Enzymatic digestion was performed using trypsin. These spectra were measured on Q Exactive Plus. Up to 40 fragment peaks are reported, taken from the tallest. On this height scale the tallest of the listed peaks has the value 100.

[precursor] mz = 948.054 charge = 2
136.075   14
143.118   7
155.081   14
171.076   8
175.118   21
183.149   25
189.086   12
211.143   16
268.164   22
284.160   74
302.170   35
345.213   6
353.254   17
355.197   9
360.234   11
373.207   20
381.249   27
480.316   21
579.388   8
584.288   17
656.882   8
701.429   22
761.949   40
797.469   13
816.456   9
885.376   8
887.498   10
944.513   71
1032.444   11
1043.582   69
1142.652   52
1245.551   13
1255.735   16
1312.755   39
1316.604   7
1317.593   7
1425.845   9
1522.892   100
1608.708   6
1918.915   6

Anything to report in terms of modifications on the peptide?
No.

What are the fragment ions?
y1 +R = 175.118 | y3 +GK = 360.234 | y6 +ELV = 701.429 | y7 +D = 816.456 | y8 +A = 887.498 | y9 +G = 944.513 | y10 +V = 1043.582 | y11 +V = 1142.652 | y12 +L = 1255.735 | y13 +G = 1312.755 | y13²⁺ = 656.882 | y14 +L = 1425.845 | y15 +P = 1522.892 | y15²⁺ = 761.949 | y16²⁺ +A = 797.469 | b2 +ST = 189.086 | b3 +L = 302.170 | b4 +A = 373.207 | b2-H2O = 171.076 | b3-H2O = 284.160 | b4-H2O = 355.197 | a4 = 345.213 | internal PL-CO = 183.149 | internal PL = 211.143 | internal PLG = 268.164 | internal PLGL = 381.249 | internal PLGLV = 480.316 | internal PLGLVV = 579.388

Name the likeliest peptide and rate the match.
  STLAPLGLVVGADELVGKR, probability 0.99
Probably co-isolated: GPVAATINAEPIVEYAGGVFGEDGHSQR, 3+, precursor 947.80. Ions: b2 = 155.081 | y5 = 584.288 | y8 = 885.376 | y9 = 1032.444 | y12 = 1245.551 | y15 = 1608.708